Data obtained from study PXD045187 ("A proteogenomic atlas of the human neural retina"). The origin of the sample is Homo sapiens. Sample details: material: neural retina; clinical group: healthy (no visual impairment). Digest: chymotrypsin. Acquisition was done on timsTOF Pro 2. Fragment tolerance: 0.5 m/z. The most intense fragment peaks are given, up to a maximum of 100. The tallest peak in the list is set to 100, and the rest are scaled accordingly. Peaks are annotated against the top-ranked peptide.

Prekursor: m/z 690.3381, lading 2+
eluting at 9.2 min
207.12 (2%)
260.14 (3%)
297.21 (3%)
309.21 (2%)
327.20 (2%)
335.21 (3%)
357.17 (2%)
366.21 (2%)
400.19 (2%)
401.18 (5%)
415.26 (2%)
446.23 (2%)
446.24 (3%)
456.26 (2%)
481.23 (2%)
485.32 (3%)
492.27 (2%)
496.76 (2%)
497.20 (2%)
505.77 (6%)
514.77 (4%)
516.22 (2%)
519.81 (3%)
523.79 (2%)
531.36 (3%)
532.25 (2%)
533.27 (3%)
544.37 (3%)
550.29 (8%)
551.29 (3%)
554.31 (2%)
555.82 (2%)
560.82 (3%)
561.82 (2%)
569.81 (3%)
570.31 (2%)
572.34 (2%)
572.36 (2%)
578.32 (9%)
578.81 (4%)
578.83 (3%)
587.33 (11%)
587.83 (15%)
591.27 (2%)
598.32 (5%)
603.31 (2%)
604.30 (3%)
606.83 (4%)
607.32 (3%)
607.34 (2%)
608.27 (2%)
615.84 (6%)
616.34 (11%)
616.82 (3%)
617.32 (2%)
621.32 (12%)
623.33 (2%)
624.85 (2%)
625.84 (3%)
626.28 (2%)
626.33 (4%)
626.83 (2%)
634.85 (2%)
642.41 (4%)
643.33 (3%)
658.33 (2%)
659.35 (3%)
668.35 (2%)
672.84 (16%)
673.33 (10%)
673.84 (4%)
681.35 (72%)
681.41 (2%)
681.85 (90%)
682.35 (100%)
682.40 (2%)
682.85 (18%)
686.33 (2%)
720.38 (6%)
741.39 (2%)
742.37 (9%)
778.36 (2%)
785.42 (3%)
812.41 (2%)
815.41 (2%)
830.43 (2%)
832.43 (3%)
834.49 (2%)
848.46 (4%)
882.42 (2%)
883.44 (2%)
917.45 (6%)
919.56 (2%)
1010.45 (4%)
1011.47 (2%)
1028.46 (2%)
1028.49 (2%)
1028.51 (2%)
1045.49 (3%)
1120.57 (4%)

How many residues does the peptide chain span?
13 residues long.

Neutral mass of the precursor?
1378.662 Da [(m/z − 1.00728) × 2].

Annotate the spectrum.
207.12: y2 +GM
335.21: y3 +K
550.29: y5 +SQ
621.32: y6 +A
720.38: y7 +V
848.46: y8 +K
1120.57: y11 +GTN
260.14: b2 +QM
917.45: b9
1045.49: b10 +Q
587.33: b11²⁺ +K
446.24: y4-NH3
533.27: y5-NH3
603.31: y6-H2O
604.30: y6-NH3
400.19: b4-H2O
401.18: b4-NH3
642.41: b6-H2O
741.39: b7-H2O
742.37: b7-NH3
812.41: b8-H2O
1028.46: b10-NH3
578.32: b11-H2O²⁺
681.35: precursor-H2O²⁺
551.29: y5 13C

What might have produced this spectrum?
- QMGTNKVASQKGM, 99%

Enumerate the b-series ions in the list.
b2, b9, b10 and b11.

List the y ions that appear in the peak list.
y2, y3, y5, y6, y7, y8 and y11.

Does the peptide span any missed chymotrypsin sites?
There are none.

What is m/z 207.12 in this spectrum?
The peak at m/z 207.12 is assigned to y2, which represents the last 2 residues (GM), charge 1+.